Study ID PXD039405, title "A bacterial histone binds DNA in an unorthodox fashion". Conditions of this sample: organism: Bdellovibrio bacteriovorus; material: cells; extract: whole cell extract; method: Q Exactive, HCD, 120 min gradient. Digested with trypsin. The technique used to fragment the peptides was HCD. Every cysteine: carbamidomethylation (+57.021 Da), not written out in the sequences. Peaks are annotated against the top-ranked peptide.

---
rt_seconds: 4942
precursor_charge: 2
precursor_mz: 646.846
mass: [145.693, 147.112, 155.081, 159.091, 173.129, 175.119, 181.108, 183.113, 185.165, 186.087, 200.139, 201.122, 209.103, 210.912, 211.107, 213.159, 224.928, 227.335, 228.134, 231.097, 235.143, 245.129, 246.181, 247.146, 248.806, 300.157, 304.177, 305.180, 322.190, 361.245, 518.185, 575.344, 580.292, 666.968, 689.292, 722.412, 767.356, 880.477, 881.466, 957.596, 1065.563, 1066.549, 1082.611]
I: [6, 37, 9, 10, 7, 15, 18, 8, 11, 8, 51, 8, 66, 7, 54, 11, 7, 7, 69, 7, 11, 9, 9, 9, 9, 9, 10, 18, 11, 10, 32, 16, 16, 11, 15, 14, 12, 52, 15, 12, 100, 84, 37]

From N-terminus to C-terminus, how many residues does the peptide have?
12 residues long.

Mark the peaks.
y10 at 1065.563; b2 at 228.134; b2-17 at 211.107; y8 at 880.477; a2 at 200.139; y1 at 147.112; y5 at 575.344; y6 at 722.412; LV-28 internal at 185.165; LV internal at 213.159; y2 at 246.181; QG internal at 186.087

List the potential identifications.
1) VQGQGTFSELVK: 0.99

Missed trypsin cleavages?
Count: 0.

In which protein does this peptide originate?
Multidrug ABC transporter ATP-binding protein (B9G79_06380, A0A1Z3N6W3, Bdellovibrio bacteriovorus), residues 589 to 600.

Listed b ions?
b2.